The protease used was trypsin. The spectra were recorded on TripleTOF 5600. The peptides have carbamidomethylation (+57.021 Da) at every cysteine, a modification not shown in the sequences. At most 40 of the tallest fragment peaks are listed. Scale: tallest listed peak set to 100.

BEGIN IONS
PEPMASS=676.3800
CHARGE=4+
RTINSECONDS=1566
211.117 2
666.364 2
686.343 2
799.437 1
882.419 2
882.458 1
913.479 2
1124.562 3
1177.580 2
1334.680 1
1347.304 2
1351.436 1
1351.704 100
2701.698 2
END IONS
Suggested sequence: TPYLLFIRHPILKVGHLGCSGPAR
Confidence: 60%
Peak annotations: 1334.680: y13-NH3, 1351.704: y13